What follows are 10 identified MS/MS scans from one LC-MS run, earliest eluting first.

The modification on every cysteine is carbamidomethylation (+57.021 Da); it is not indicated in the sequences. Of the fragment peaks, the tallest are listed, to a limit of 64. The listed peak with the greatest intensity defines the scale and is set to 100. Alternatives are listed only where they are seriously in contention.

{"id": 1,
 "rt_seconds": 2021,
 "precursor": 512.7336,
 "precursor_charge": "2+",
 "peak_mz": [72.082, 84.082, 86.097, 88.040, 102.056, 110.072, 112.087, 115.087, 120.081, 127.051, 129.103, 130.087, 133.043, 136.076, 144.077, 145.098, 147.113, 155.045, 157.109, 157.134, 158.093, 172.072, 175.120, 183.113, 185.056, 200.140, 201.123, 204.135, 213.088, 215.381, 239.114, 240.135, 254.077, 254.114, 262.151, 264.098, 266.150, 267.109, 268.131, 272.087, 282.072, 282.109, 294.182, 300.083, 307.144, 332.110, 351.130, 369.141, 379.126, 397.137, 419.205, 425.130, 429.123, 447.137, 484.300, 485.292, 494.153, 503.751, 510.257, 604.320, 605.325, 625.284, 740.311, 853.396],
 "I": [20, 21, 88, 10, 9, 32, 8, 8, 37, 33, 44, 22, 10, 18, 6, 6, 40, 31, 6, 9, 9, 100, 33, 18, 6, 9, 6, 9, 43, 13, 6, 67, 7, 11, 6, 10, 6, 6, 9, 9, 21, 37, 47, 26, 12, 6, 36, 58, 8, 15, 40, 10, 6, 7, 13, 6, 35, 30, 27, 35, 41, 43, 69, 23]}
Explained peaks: y1 +K = 147.113, y2 +F = 294.182, y4 +SE = 510.257, y5 +D = 625.284, y6 +D = 740.311, y7 +I = 853.396, b2 +GN = 172.072, y1-H2O = 129.103, y1-NH3 = 130.087, b2-NH3 = 155.045, b3-NH3 = 268.131, a2 = 144.077, internal DSE = 332.110, internal DDSE = 447.137, K-NH3 immonium = 84.082, L/I immonium = 86.097, D immonium = 88.040, E immonium = 102.056, F immonium = 120.081
Likeliest peptide: GNIDDSEFK
Probability: 0.99
Lower-ranked matches: nothing close
Elemental formula: C43H65N11O18; Error: +1.7 ppm; Neutral mass: 1023.453 Da

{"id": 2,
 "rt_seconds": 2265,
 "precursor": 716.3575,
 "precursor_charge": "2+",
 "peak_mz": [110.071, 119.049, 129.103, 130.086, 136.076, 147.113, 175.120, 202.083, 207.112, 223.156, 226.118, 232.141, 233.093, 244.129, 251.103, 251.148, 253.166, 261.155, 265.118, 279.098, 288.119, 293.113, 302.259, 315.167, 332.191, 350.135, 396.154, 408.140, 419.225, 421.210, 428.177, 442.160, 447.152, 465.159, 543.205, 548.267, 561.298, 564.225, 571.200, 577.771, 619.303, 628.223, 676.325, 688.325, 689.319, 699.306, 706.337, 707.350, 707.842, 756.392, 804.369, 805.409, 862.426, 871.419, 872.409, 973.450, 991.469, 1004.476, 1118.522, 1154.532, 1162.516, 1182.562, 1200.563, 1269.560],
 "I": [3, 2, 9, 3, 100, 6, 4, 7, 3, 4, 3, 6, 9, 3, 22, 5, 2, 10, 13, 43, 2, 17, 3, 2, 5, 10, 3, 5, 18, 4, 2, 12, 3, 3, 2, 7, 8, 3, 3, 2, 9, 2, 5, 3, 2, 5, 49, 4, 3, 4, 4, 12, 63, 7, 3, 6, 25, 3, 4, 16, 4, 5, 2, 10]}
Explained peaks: y1 +R = 175.120, y2 +G = 232.141, y5 +ISE = 561.298, y6 +D = 676.325, y10 = 1162.516, b6 = 756.392, b7 +D = 871.419, b10 +ISE = 1200.563, b2-NH3 = 253.166, b10-H2O = 1182.562, precursor-H2O++ = 707.350, precursor-NH3++ = 707.842
Likeliest peptide: IREEIDDISEGR
Probability: 0.90
Lower-ranked matches: nothing close
Elemental formula: C58H98N18O24; Error: +0.2 ppm; Neutral mass: 1430.700 Da
Probable second peptide in the scan: YDYEGVSAESANK [z=2] - y1 = 147.113, y2 = 261.155, b2 = 279.098, y3 = 332.191, y4 = 419.225, b3 = 442.160, y5 = 548.267, b4 = 571.200, y6 = 619.303, b5 = 628.223, y7 = 706.337, y8 = 805.409, y9 = 862.426, y10 = 991.469, y11 = 1154.532, y12 = 1269.560

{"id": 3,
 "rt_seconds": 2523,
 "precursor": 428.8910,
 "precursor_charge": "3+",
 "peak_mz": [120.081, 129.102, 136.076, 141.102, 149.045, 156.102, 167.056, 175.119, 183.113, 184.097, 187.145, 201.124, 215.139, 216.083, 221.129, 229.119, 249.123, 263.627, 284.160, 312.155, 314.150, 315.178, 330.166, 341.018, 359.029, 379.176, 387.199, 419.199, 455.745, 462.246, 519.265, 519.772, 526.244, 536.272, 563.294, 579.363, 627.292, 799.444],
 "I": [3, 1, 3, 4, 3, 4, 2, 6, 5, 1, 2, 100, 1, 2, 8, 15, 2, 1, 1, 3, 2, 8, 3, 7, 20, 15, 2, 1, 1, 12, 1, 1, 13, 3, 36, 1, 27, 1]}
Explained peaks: y1 +R = 175.119, y4 +YLK = 579.363, y6 +GY = 799.444, b2 +DL = 229.119, y7-NH3++ = 455.745, y8-H2O++ = 519.772, a2 = 201.124, a3 = 330.166, Y immonium = 136.076
Likeliest peptide: DLEQGYYLKR
Probability: 0.90
Lower-ranked matches: nothing close
Elemental formula: C58H89N15O18; Error: +0.1 ppm; Neutral mass: 1283.651 Da

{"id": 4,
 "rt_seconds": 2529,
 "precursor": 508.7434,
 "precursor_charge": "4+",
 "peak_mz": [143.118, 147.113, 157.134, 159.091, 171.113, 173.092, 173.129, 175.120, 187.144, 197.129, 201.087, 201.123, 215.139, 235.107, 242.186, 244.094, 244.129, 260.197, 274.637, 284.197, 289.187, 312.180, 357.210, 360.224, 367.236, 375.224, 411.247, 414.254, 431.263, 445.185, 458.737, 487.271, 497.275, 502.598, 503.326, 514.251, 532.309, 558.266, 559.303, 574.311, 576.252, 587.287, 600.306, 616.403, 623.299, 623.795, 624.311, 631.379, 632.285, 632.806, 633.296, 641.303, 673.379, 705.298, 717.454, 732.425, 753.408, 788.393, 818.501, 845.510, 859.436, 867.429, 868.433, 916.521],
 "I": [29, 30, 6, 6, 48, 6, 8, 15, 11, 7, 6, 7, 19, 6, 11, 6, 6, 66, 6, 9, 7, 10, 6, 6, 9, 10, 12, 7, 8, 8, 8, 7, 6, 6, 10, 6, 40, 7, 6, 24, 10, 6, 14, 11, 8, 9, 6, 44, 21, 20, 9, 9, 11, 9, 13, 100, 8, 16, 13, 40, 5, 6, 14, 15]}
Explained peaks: y1 +R = 175.120, y2 +H = 312.180, y3 +V = 411.247, y4 +Y = 574.311, y5 +V = 673.379, y7 +AD = 859.436, y8++ +G = 458.737, y11++ +GAE = 587.287, b4 = 445.185, b5 +L = 558.266, y9-H2O++ = 514.251, b6-H2O = 641.303
Likeliest peptide: SYHGLTEAGAEGADVYVHR
Probability: 0.90
Lower-ranked matches: nothing close
Elemental formula: C88H130N26O30; Error: -0.1 ppm; Neutral mass: 2030.944 Da
Probable second peptide in the scan: VAITVTAAAAK [z=2] - y1 = 147.113, b2 = 171.113, b3 = 284.197, y3 = 289.187, y4 = 360.224, y5 = 431.263, y6 = 532.309, y7 = 631.379, y8 = 732.425, y9 = 845.510

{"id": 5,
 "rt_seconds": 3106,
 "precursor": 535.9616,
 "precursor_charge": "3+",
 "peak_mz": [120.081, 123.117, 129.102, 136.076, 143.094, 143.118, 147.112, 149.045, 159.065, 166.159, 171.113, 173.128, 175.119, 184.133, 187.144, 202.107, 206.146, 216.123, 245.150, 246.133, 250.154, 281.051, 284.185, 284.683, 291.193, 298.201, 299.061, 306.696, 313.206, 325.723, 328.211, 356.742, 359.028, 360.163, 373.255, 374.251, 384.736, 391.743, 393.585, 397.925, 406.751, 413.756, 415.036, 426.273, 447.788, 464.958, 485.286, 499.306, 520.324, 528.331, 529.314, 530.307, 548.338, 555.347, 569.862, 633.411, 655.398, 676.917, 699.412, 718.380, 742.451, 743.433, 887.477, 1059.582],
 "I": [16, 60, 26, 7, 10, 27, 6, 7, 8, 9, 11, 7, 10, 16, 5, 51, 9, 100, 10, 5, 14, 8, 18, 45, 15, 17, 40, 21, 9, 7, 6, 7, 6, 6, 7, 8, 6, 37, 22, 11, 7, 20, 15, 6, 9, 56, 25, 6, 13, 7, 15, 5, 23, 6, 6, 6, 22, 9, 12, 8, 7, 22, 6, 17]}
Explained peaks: y1 +R = 175.119, y3 +VV = 373.255, y4 +F = 520.324, y5 +L = 633.411, y9 = 1059.582, y12++ +M[+15.9949]TK = 718.380, b2 +AV = 171.113, a2 = 143.118, F immonium = 120.081
Likeliest peptide: AVM[+15.9949]TKPEAELFVVR
Probability: 0.90
Lower-ranked matches: nothing close
Elemental formula: C72H120N18O21S; Error: +2.1 ppm; Neutral mass: 1604.863 Da

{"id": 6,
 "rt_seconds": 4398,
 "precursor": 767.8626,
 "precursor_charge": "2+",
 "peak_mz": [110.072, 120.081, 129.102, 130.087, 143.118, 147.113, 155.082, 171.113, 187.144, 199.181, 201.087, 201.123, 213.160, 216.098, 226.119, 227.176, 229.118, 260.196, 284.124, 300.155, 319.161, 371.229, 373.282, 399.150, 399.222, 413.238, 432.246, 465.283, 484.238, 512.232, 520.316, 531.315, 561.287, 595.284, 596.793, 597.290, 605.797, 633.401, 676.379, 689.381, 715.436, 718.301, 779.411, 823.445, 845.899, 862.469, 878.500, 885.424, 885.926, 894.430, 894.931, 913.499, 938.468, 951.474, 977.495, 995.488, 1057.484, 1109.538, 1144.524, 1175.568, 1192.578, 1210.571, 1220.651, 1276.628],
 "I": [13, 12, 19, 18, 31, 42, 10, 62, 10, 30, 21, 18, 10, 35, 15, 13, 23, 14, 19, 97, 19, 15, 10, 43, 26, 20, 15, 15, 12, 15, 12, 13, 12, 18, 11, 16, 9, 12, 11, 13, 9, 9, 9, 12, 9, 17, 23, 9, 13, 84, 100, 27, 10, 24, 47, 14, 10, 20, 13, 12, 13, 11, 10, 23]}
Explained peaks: y5 = 595.284, y7 +AI = 779.411, y8 +D = 894.430, y9 +Y = 1057.484, y10 +S = 1144.524, b3-H2O = 226.119, F immonium = 120.081
Likeliest peptide: GSVFSYDAIGSFER
Probability: 0.90
Lower-ranked matches: nothing close
Elemental formula: C69H99N17O23; Error: +0.4 ppm; Neutral mass: 1533.711 Da

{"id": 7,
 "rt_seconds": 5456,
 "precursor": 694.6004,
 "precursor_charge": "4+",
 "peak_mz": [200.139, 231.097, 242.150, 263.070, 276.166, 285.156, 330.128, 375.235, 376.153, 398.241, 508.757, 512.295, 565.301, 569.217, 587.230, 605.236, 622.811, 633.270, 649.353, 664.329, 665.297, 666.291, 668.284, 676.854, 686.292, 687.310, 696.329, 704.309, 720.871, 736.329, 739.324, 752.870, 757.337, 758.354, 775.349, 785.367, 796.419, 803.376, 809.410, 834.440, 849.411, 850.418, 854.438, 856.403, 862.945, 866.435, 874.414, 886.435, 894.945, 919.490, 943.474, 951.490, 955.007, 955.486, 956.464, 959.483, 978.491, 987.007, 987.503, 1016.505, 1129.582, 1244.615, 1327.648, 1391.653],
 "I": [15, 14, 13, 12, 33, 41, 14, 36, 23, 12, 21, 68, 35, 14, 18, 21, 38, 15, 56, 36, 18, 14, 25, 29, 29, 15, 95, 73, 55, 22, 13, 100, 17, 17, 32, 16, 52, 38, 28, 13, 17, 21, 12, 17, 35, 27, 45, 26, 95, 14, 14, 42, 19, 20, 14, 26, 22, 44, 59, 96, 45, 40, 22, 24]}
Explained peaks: y2 +TR = 276.166, y3 +V = 375.235, y4 +H = 512.295, y5 +H = 649.353, y6 +F = 796.419, y7 +Y = 959.483, y8 +G = 1016.505, y8++ = 508.757, y9 +L = 1129.582, y9++ = 565.301, y10 +D = 1244.615, y10++ = 622.811, y11 +M[+15.9949] = 1391.653, y11++ = 696.329, y12++ +L = 752.870, y13++ +L = 809.410, y14++ +N = 866.435, y15++ +G = 894.945, y16++ +L = 951.490, y17++ +A = 987.007, b6 = 633.270, b7 +A = 704.309, b8 +V = 803.376, b9 +A = 874.414, b10 +L = 987.503, y11-CH4SO = 1327.648, y11-CH4SO++ = 664.329, y12-CH4SO++ = 720.871, y14-CH4SO++ = 834.440, y15-CH4SO++ = 862.945, y15-NH3++ = 886.435, y16-CH4SO++ = 919.490, y17-CH4SO++ = 955.007, y17-NH3++ = 978.491, b7-H2O = 686.292, b8-H2O = 785.367, b9-H2O = 856.403, internal TE = 231.097, internal AVA = 242.150, internal M[+15.9949]D = 263.070, internal LGN = 285.156, internal EEA = 330.128, internal LM[+15.9949]D = 376.153, internal LGNL = 398.241
Likeliest peptide: VSSTEEAVALGNLLM[+15.9949]DLGYFHHVTR
Probability: 0.99
Lower-ranked matches: nothing close
Elemental formula: C122H191N33O39S; Error: +1.0 ppm; Neutral mass: 2774.372 Da

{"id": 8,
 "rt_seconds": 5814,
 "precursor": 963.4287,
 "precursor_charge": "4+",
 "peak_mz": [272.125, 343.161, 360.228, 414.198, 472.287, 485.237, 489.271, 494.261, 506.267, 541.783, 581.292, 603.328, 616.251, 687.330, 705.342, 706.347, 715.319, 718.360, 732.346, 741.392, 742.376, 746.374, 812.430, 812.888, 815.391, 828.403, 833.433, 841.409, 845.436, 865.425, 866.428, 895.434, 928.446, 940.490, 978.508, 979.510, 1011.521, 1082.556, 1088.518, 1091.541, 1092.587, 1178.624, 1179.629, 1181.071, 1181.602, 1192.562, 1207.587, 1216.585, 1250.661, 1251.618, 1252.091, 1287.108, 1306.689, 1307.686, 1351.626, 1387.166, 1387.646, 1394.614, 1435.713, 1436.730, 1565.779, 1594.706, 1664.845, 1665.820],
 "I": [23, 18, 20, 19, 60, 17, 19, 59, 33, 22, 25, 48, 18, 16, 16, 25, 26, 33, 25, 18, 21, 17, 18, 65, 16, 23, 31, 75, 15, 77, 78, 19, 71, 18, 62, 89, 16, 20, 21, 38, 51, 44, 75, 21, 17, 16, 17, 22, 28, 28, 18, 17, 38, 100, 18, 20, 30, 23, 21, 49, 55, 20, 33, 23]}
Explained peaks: y4 = 494.261, y5 +S = 581.292, y7 +PY = 841.409, y8 +S = 928.446, y10 +TY = 1192.562, y12 +SD = 1394.614, y14 +AE = 1594.706, b6 = 732.346, b7 +I = 845.436, b10 +GAD = 1088.518, b5-NH3 = 616.251, b6-NH3 = 715.319, b7-NH3 = 828.403
Likeliest peptide: QNWFGVIGADPELGGGM[+15.9949]SNYFAESDTYSPYSPYSK
Probability: 0.90
Lower-ranked matches: nothing close
Elemental formula: C174H240N40O58S; Error: +2.0 ppm; Neutral mass: 3849.686 Da
Probable second peptide in the scan: FIVEEGASLIFDMPVTR [z=2] - b3 = 360.228, y4 = 472.287, b4 = 489.271, y5 = 603.328, y6 = 718.360, b7 = 746.374, y7 = 865.425, y8 = 978.508, y10 = 1178.624, y12 = 1306.689

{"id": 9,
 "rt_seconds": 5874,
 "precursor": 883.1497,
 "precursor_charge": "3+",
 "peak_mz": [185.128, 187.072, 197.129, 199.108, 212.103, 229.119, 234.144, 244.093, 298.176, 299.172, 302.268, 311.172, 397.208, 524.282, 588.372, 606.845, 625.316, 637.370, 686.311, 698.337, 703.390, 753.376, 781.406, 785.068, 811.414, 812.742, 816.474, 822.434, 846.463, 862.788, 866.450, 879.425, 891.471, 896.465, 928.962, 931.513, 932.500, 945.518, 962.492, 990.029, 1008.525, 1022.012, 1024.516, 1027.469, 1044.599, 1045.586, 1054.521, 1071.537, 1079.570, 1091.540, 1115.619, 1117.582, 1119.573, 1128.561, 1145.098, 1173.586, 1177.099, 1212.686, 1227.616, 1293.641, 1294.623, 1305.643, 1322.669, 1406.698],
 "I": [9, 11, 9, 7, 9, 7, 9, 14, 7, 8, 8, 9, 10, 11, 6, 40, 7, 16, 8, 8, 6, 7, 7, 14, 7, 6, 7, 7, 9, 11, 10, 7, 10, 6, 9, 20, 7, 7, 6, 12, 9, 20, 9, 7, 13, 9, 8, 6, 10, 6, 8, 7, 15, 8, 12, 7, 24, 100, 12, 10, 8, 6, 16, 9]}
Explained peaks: y2 +SK = 234.144, y5 +QLL = 588.372, y6 +D = 703.390, y7 +L = 816.474, y8 +D = 931.513, y9 +I = 1044.599, y10 +A = 1115.619, y11 +P = 1212.686, y11++ = 606.845, b2 +IA = 185.128, b3 +N = 299.172, b6 +PAG = 524.282, b7 +L = 637.370, b10 +GGA = 822.434, b13 +SVA = 1079.570, b16 +GEG = 1322.669, b11-H2O = 891.471, b14-NH3 = 1119.573, b16-NH3 = 1305.643, internal GE = 187.072, internal NP = 212.103, internal ID = 229.119, internal DQ = 244.093, internal EGIP = 397.208, internal PAIDLD = 625.316
Likeliest peptide: IANPAGLGGASVAGEGIPAIDLDQLLSK
Probability: 0.99
Lower-ranked matches: nothing close
Elemental formula: C116H195N31O39; Error: +1.7 ppm; Neutral mass: 2646.427 Da

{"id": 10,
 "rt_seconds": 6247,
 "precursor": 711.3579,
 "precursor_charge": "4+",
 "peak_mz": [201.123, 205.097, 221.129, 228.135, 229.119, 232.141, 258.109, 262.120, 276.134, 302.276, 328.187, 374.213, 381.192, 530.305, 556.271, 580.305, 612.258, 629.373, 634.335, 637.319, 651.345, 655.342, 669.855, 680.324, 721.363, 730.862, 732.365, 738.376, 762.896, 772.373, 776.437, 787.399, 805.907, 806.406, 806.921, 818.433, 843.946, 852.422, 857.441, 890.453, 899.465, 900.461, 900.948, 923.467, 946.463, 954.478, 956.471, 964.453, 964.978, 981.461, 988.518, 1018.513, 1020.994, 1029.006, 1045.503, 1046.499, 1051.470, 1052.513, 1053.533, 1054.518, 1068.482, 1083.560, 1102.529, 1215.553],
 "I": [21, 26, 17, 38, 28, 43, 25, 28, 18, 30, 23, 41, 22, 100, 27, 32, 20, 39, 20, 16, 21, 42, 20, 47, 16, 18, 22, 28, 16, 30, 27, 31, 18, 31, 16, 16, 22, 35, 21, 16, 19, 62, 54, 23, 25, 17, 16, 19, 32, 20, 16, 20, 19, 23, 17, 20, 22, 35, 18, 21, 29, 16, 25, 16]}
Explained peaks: y4 = 374.213, y6 +GV = 530.305, y7 +V = 629.373, y8 +F = 776.437, y9 +M[+15.9949] = 923.467, y10 +E = 1052.513, b7 = 556.271, b8 +V = 655.342, b10 +PF = 899.465, y10-CH4SO = 988.518, b8-H2O = 637.319, internal VAG = 228.135, internal AGE = 258.109
Likeliest peptide: AVAGEAGVPFIATSGSEFVEM[+15.9949]FVGVGAAR
Probability: 0.90
Lower-ranked matches: nothing close
Elemental formula: C127H196N32O40S; Error: +0.6 ppm; Neutral mass: 2841.402 Da

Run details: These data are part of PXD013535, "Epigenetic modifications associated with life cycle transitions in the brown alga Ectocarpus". Species of origin: Ectocarpus siliculosus. The sample: strain: Ec32; material: histones from isolated nuclei; extract: acid-extracted histones, SDS-PAGE gel band, protease digest. Enzymatic digestion was performed using trypsin. Fragmentation was carried out by HCD, with Q Exactive HF-X as the instrument.